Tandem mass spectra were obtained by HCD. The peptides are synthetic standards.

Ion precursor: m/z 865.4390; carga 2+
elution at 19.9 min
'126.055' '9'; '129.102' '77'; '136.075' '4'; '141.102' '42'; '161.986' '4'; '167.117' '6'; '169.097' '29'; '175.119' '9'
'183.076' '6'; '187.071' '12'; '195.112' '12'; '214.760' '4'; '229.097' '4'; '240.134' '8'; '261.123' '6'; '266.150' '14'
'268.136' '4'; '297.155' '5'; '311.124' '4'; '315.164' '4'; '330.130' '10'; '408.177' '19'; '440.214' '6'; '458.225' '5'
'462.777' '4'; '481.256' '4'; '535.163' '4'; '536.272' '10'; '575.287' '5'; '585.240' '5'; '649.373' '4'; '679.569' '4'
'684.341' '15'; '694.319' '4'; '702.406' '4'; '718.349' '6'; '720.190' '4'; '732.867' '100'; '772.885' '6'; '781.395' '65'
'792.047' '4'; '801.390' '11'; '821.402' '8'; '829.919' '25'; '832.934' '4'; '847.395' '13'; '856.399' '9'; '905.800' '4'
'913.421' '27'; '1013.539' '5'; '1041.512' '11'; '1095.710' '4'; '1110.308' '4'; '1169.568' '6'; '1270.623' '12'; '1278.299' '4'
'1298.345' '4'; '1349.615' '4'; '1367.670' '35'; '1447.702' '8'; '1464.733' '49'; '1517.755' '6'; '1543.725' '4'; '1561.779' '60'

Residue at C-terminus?
It is arginine (R).

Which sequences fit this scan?
* APPPPTQKGGTISC[+57.0215]YR - very strong, 99%

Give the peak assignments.
136.08 Y immonium; 141.10 a2; 167.12 internal PP-CO; 169.10 b2; 175.12 y1; 195.11 internal PP; 266.15 b3; 585.24 y4; 684.34 y12++; 732.87 y13++; 772.89 y14-NH3++; 781.40 y14++; 821.40 y15-NH3++; 829.92 y15++; 856.40 y7; 913.42 y8; 1041.51 y9; 1169.57 y10; 1270.62 y11; 1367.67 y12; 1447.70 y13-NH3; 1464.73 y13; 1561.78 y14

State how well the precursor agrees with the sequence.
That is an error of +1.0 ppm, since the calculated m/z is 865.4381.

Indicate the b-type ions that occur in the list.
b2 and b3.

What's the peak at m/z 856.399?
At m/z 856.399: y7, corresponding to the last 7 residues (GTISCYR), charge 1+.

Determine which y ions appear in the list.
y1, y4, y7, y8, y9, y10, y11, y12, y13, y14 and y15.